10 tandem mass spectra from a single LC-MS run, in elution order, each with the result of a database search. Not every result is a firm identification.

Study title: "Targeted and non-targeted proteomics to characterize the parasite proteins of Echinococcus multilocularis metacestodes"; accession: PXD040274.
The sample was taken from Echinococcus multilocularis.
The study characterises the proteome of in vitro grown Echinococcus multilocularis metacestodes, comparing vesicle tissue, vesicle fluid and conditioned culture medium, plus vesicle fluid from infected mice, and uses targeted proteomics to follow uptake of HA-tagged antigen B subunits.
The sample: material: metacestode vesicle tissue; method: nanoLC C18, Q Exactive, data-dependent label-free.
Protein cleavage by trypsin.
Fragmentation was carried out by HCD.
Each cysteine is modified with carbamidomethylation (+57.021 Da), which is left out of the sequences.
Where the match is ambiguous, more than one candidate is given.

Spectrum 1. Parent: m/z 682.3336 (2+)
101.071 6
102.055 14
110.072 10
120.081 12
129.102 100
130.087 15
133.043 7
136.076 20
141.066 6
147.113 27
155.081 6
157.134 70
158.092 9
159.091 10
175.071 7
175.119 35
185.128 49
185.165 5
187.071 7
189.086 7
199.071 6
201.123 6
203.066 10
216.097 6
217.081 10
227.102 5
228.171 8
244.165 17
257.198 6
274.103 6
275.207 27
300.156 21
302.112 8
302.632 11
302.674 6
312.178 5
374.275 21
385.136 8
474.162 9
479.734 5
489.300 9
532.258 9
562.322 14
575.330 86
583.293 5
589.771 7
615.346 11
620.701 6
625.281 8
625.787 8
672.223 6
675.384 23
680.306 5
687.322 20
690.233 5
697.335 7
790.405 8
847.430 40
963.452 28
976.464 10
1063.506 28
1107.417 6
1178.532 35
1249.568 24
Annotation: y1 +K at 147.11, y2 +K at 275.21, y3 +V at 374.28, y4 +D at 489.30, y5 +W at 675.38, y6 +D at 790.41, y7 +G at 847.43, y8 +E at 976.46, y9 +S at 1063.51, y9²⁺ at 532.26, y10 +D at 1178.53, y10²⁺ at 589.77, y11 +A at 1249.57, y11²⁺ at 625.28, b2 +IA at 185.13, b3 +D at 300.16, y1-H2O at 129.10, y1-NH3 at 130.09, y2-H2O at 257.20, y8-H2O²⁺ at 479.73, a2 at 157.13, int(DS-CO) at 175.07, int(AD) at 187.07, int(SE-CO) at 189.09, int(SE-H2O) at 199.07, int(DS) at 203.07, int(SE) at 217.08, int(VK) at 228.17, int(ADS) at 274.10, int(DW) at 302.11, int(GDWD) at 474.16, Imm-E at 102.06, Imm-W at 159.09, y11²⁺ M+1 at 625.79
Best match: IADSEGDWDVKK selected as M+1 (0.99)
PTMs: none
Molecular formula: C59H91N15O22
Calculated mass: 1361.6463 Da
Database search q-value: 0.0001

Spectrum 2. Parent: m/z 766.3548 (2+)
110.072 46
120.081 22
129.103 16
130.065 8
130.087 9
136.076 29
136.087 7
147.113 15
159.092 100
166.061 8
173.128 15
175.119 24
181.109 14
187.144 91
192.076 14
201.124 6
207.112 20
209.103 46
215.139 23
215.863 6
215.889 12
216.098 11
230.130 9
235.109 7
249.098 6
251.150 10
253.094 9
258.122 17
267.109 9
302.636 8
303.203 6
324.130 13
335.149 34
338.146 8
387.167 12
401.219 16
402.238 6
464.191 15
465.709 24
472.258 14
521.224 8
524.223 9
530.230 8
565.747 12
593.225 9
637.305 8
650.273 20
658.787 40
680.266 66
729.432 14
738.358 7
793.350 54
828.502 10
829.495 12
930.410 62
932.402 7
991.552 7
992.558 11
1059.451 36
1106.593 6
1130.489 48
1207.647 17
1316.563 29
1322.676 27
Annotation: y1 +R at 175.12, y2 +C at 335.15, y3 +E at 464.19, y5 +SE at 680.27, y6 +L at 793.35, y7 +H at 930.41, y7²⁺ at 465.71, y8 +E at 1059.45, y8²⁺ at 530.23, y9 +A at 1130.49, y9²⁺ at 565.75, y10 +W at 1316.56, y10²⁺ at 658.79, b2 +TI at 215.14, b3 +W at 401.22, b4 +A at 472.26, b6 +EH at 738.36, y8-H2O²⁺ at 521.22, y10-NH3²⁺ at 650.27, a2 at 187.14, int(LS-CO) at 173.13, int(LS) at 201.12, int(WA-CO) at 230.13, int(EH-H2O) at 249.10, int(HL) at 251.15, int(WA) at 258.12, int(EH) at 267.11, int(AEH) at 338.15, int(WAE) at 387.17, int(WAEH) at 524.22, Imm-H at 110.07, Imm-W at 159.09
Best match: TIWAEHLSEECR selected as M+1 (0.99)
PTMs: only the fixed ones
Molecular formula: C65H99N19O22S
Calculated mass: 1529.6933 Da
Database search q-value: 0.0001

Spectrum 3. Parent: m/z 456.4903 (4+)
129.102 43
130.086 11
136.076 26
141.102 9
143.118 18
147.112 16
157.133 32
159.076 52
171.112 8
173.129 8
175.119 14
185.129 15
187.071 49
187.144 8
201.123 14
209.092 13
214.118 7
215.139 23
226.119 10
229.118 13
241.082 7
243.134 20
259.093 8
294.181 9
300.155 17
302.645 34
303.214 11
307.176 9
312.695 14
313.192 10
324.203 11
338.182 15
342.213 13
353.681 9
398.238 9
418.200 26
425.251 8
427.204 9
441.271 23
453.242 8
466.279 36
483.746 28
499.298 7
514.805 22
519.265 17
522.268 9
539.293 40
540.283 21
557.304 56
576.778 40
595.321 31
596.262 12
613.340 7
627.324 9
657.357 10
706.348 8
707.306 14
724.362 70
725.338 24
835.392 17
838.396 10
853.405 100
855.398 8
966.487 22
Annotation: y1 +K at 147.11, y2 +R at 303.21, y3 +Y at 466.28, y4 +E at 595.32, y5 +E at 724.36, y6 +E at 853.41, y6²⁺ at 427.20, y7 +L at 966.49, y7²⁺ at 483.75, y8²⁺ +A at 519.27, y9²⁺ +D at 576.78, b3 +NKV at 342.21, b5 +NT at 557.30, y1-H2O at 129.10, y1-NH3 at 130.09, y5-H2O at 706.35, y5-H2O²⁺ at 353.68, y6-H2O at 835.39, y6-H2O²⁺ at 418.20, b2-NH3 at 226.12, b3-H2O at 324.20, b5-H2O at 539.29, b5-NH3 at 540.28, int(AL-CO) at 157.13, int(DA-CO) at 159.08, int(AL) at 185.13, int(DA) at 187.07, int(TL-CO) at 187.14, int(LD-CO) at 201.12, int(VN) at 214.12, int(TL) at 215.14, int(LD) at 229.12, int(EE-H2O) at 241.08, int(LE) at 243.13, int(EE) at 259.09, int(LDA) at 300.16, Imm-Y at 136.08
Best match: NKVNTLDALEEEYRK selected as M+1 (0.99)
PTMs: none
Molecular formula: C78H128N22O28
Calculated mass: 1820.9268 Da
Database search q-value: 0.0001

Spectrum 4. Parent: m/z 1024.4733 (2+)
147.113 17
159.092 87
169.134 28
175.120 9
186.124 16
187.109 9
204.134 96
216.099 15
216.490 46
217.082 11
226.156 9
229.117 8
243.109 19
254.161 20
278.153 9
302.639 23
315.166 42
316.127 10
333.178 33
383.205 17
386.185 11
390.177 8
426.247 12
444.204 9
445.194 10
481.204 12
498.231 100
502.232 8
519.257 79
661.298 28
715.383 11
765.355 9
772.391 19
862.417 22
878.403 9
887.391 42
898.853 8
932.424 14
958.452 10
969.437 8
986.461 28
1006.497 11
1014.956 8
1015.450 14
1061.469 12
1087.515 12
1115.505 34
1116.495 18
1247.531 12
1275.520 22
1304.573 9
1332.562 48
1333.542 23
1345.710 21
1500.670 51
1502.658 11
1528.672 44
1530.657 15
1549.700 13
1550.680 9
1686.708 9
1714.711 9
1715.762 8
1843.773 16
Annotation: y1 +K at 147.11, y2 +G at 204.13, y3 +E at 333.18, y4 +W at 519.26, y6 +PV at 715.38, y7 +G at 772.39, y8 +C at 932.42, y9 +E at 1061.47, y13 at 1549.70, b2 +RP at 254.16, b3 +E at 383.21, b4 +D at 498.23, b5 +Y at 661.30, b7 +PE at 887.39, b8 +V at 986.46, b9 +E at 1115.51, b10 +C at 1275.52, b11 +G at 1332.56, b13 +PV at 1528.67, b15 +WE at 1843.77, y2-H2O at 186.12, y2-NH3 at 187.11, y3-H2O at 315.17, y4-NH3 at 502.23, b4-NH3 at 481.20, b8-NH3 at 969.44, a10 at 1247.53, a13 at 1500.67, prec-H2O²⁺ at 1014.96, prec-NH3²⁺ at 1015.45, int(EV) at 229.12, int(WE) at 316.13, Imm-W at 159.09
Best match: RPEDYPEVECGPVWEGK selected as M+1 (0.90)
PTMs: only the fixed ones
Molecular formula: C90H131N23O30S
Calculated mass: 2045.9153 Da
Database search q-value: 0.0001

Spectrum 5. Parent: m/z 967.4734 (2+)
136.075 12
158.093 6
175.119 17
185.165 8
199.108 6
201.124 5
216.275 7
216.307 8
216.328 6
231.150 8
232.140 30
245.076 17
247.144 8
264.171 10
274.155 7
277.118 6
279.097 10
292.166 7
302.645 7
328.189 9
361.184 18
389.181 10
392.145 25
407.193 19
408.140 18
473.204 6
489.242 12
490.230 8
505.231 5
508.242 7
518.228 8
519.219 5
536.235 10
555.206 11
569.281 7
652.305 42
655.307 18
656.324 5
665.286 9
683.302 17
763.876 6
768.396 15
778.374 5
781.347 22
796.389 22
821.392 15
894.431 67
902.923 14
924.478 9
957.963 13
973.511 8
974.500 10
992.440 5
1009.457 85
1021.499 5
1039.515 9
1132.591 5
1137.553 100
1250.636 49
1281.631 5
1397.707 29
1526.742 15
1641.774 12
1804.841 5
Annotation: y1 +R at 175.12, y2 +G at 232.14, y3 +E at 361.18, y4 +Q at 489.24, y5 +Y at 652.31, y6 +E at 781.35, y7 +L at 894.43, y8 +D at 1009.46, y8²⁺ at 505.23, y9 +K at 1137.55, y9²⁺ at 569.28, y10 +I at 1250.64, y11 +F at 1397.71, y12 +E at 1526.74, y12²⁺ at 763.88, y13 +D at 1641.77, y13²⁺ at 821.39, y14 +Y at 1804.84, y14²⁺ at 902.92, b2 +KY at 292.17, b3 +D at 407.19, b4 +E at 536.24, b5 +F at 683.30, b6 +I at 796.39, b7 +K at 924.48, b8 +D at 1039.52, b10 +LE at 1281.63, y1-NH3 at 158.09, y8-NH3 at 992.44, b2-H2O at 274.16, b3-H2O at 389.18, b4-H2O at 518.23, b6-H2O at 778.37, b8-H2O at 1021.50, a2 at 264.17, a4 at 508.24, a5 at 655.31, a6 at 768.40, prec-H2O²⁺ at 957.96, int(DE) at 245.08, int(EF) at 277.12, int(YD) at 279.10, int(DEF) at 392.15, int(YDE) at 408.14, int(YDEF) at 555.21, Imm-Y at 136.08
Best match: KYDEFIKDLEYQEGR selected as M+1 (0.99)
PTMs: none
Molecular formula: C87H129N21O29
Calculated mass: 1931.9265 Da
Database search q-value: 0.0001

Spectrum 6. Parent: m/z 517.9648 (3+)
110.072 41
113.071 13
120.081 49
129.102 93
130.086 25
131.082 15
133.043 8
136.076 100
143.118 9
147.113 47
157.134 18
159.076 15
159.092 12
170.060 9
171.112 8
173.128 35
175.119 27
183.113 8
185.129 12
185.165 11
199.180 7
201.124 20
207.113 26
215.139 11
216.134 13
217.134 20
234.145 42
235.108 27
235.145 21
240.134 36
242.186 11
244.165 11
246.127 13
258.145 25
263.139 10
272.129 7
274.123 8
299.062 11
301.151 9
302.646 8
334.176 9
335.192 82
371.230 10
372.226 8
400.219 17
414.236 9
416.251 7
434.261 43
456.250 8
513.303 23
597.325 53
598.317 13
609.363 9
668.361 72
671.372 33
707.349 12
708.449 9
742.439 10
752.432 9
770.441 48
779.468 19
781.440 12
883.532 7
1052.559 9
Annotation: y1 +K at 147.11, y2 +S at 234.15, y3 +T at 335.19, y4 +V at 434.26, y5 +Y at 597.33, y6 +A at 668.36, y7 +L at 781.44, y10 +GDV at 1052.56, b2 +GT at 159.08, b3 +V at 258.15, b4 +L at 371.23, b7 +KGD at 671.37, b8 +V at 770.44, b9 +L at 883.53, y1-H2O at 129.10, y1-NH3 at 130.09, y2-H2O at 216.13, y4-H2O at 416.25, b3-H2O at 240.13, b8-H2O at 752.43, a2 at 131.08, int(LA-CO) at 157.13, int(TV-CO) at 173.13, int(TV-H2O) at 183.11, int(LA) at 185.13, int(TV) at 201.12, int(AY-CO) at 207.11, int(AY) at 235.11, int(YV-CO) at 235.15, int(LK) at 242.19, int(YV) at 263.14, int(KGD) at 301.15, int(AYV) at 334.18, int(KGDV) at 400.22, int(LKGD) at 414.24, Imm-Y at 136.08
Best match: GTVLKGDVLAYVTSK selected as M+1 (0.99)
PTMs: none
Molecular formula: C70H119N17O22
Calculated mass: 1549.8716 Da
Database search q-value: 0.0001

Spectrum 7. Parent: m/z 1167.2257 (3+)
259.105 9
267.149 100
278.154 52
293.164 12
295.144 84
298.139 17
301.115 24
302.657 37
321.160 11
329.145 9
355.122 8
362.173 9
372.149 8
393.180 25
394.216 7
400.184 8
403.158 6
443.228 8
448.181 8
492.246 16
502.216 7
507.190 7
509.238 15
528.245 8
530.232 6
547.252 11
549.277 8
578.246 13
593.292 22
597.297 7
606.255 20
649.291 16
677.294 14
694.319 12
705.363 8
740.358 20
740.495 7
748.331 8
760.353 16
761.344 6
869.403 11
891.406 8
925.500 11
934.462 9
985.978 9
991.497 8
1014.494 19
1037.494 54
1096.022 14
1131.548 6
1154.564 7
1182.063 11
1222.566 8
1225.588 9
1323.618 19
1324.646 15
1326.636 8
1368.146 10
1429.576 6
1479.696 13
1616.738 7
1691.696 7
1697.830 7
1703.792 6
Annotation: y2 +MK at 278.15, y3 +D at 393.18, y4 +V at 492.25, y5 +T at 593.29, y6 +F at 740.36, y7 +E at 869.40, y9 +PA at 1037.49, y11 +GQ at 1222.57, y12 +T at 1323.62, y14 +GV at 1479.70, y16 +SH at 1703.79, y19²⁺ +PGL at 985.98, y20²⁺ +G at 1014.49, y21²⁺ +Y at 1096.02, y22²⁺ +A at 1131.55, y23²⁺ +T at 1182.06, y26²⁺ +GN(deam)I at 1324.65, y27²⁺ +S at 1368.15, b2 +FF at 295.14, b3 +V at 394.22, b4 +D at 509.24, b6 +NA at 694.32, y6-NH3²⁺ at 362.17, b5-NH3 at 606.26, b6-NH3 at 677.29, b7-NH3 at 748.33, b9-H2O at 891.41, a2 at 267.15, int(PAE) at 298.14, int(DNA) at 301.12, int(VDN) at 329.15, int(DNAA) at 372.15, int(VDNA) at 400.18, int(PGLSHG) at 549.28
Best match: FFVDNAASGN(deam)ITAYGPGLSHGVTGQPAEFTVDMK (0.60); else FFVDNAASGNITAYGPGLSHGVTGQPAEFTVDMK selected as M+1 (0.25)

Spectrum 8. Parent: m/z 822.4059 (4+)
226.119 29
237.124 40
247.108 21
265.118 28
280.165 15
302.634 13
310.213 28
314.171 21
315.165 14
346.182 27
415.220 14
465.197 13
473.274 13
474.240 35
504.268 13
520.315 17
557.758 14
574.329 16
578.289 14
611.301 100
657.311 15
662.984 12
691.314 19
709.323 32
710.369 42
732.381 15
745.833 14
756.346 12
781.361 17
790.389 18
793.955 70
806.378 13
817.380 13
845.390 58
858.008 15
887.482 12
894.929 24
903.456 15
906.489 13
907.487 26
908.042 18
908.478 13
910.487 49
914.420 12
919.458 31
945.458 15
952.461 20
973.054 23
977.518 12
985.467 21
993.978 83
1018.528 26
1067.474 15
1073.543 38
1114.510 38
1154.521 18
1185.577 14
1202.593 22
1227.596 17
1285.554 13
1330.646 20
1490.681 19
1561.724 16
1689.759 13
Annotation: y3 +NGR at 346.18, y4 +Q at 474.24, y5 +H at 611.30, y6 +V at 710.37, y8 +SL at 910.49, y9 +Y at 1073.54, y10 +E at 1202.59, y11 +Q at 1330.65, y12 +C at 1490.68, y12²⁺ at 745.83, y13 +A at 1561.72, y13²⁺ at 781.36, y15 +GA at 1689.76, y15²⁺ at 845.39, y16²⁺ +V at 894.93, y17²⁺ +T at 945.46, y18²⁺ +P at 993.98, y18³⁺ at 662.98, b2 +YT at 265.12, b4 +AE at 465.20, b5 +L at 578.29, y10-NH3 at 1185.58, y11-NH3²⁺ at 657.31, y18-NH3²⁺ at 985.47, b2-H2O at 247.11, a2 at 237.12, int(PLV) at 310.21, int(AEL) at 314.17, int(TAEL) at 415.22, int(PLVY) at 473.27
Best match: YTAELM(ox)PLVYTPTVGAACQEYSLVHQNGR selected as M+2 (0.80); else YTAELMPLVYTP(ox)TVGAACQEYSLVHQNGR selected as M+2 (0.10)

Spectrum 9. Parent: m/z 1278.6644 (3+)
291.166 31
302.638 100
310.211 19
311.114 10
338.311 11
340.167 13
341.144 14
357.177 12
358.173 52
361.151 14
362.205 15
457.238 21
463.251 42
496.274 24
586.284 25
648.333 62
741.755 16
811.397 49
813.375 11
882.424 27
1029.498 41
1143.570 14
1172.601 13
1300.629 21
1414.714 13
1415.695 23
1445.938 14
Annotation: y3 +SGK at 291.17, y4 +A at 362.21, y5 +T at 463.25, y7 +GQ at 648.33, y8 +Y at 811.40, y9 +A at 882.42, y10 +F at 1029.50, y13 +GTI at 1300.63, y14 +N at 1414.71, b3 +TQQ at 358.17, b4 +V at 457.24, b5 +E at 586.28, b3-H2O at 340.17, b3-NH3 at 341.14, int(PIV) at 310.21, int(QVE) at 357.18, int(PIVAD) at 496.27
Best match: TQQVEIYNTVAKPIVADVLNGYNGTIFAYGQTASGK selected as M+3 (0.70); else TQQVEIYNTVAKPIVADVLN(deam)GYNGTIFAYGQTASGK selected as M+2 (0.05); else TQQVEIYNTVAKPIVADVLNGYN(deam)GTIFAYGQTASGK selected as M+2 (0.05)

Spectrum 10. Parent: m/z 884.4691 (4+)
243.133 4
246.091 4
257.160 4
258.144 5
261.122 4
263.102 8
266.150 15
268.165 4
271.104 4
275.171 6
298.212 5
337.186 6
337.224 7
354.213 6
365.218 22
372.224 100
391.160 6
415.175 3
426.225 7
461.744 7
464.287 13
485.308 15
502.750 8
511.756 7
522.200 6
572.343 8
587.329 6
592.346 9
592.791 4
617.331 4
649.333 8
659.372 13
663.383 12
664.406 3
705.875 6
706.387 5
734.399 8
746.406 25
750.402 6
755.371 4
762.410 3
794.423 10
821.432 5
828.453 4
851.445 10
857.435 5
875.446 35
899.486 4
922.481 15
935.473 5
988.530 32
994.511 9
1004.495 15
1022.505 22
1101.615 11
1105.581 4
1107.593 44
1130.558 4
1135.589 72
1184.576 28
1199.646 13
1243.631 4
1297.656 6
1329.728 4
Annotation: y2 +QK at 275.17, y3 +P at 372.22, y4 +L at 485.31, y5 +S at 572.34, y6 +S at 659.37, y7 +S at 746.41, y8 +E at 875.45, y9 +I at 988.53, y10 +L at 1101.62, y12 +DL at 1329.73, y24²⁺ at 1199.65, b5 at 587.33, b6 +F at 734.40, b7 +S at 821.43, b8 +N at 935.47, b9 +S at 1022.51, b9²⁺ at 511.76, b10 +L at 1135.59, b14²⁺ at 750.40, b16²⁺ +VG at 828.45, b18²⁺ +AA at 899.49, y2-H2O at 257.16, y2-NH3 at 258.14, y3-H2O at 354.21, y8-H2O at 857.44, y15-NH3²⁺ at 794.42, b9-H2O at 1004.50, b9-H2O²⁺ at 502.75, a9 at 994.51, a10 at 1107.59, int(IE) at 243.13, int(PY) at 261.12, int(FD) at 263.10, int(PPA) at 266.15, int(PAV) at 268.17, int(PPAV) at 365.22, int(GAFD) at 391.16, int(PPAVV) at 464.29
Best match: GRPYLFSNSLPPAVVGAAMGAFDLLIESSSLPQK selected as M+2 (0.99)
PTMs: none
Molecular formula: C161H254N40O47S
Calculated mass: 3531.8436 Da
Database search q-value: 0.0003